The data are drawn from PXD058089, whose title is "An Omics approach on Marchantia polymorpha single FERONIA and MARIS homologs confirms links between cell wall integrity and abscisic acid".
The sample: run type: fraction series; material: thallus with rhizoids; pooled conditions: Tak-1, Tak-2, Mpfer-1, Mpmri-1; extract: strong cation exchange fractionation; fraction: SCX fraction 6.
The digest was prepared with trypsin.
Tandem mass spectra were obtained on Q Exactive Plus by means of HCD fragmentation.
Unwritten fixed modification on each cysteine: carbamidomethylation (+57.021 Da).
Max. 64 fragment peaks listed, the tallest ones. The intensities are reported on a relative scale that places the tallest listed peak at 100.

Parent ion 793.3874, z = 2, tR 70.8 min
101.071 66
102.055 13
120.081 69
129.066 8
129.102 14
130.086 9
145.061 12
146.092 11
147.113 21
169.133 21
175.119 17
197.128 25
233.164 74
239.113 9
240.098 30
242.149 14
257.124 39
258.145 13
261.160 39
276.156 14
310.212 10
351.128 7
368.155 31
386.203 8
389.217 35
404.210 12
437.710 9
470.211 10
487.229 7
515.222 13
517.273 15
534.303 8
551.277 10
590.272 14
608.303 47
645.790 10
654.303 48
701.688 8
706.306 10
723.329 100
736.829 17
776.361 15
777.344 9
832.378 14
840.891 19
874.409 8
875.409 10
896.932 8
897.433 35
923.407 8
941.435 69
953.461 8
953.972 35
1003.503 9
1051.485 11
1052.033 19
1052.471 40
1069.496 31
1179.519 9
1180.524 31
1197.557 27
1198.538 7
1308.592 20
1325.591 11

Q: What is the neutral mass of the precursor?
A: 1584.760 Da = 2 × (m/z − 1.00728).

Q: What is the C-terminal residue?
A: Lysine [K].

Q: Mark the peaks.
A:
147.11: y1 +K
276.16: y2 +E
404.21: y3 +Q
551.28: y4 +F
608.30: y5 +G
723.33: y6 +N(deam)
941.44: y8 +FA
1069.50: y9 +Q
1197.56: y10 +Q
1325.59: y11 +Q
261.16: b2 +FL
389.22: b3 +Q
517.27: b4 +Q
129.10: y1-H2O
130.09: y1-NH3
258.15: y2-H2O
386.20: y3-H2O
706.31: y6-NH3
776.36: y7-H2O
777.34: y7-NH3
1051.49: y9-H2O
1052.47: y9-NH3
1180.52: y10-NH3
590.27: y10-H2O++
1308.59: y11-NH3
654.30: y11-H2O++
233.16: a2
242.15: int LQ
257.12: int QQ
101.07: Imm-Q
102.06: Imm-E
120.08: Imm-F

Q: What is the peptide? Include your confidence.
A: FLQQQFAN(deam)GFQEK (prob. 0.99)

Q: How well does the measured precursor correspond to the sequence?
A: Compared with the calculated m/z (793.3859), the error amounts to +1.9 ppm.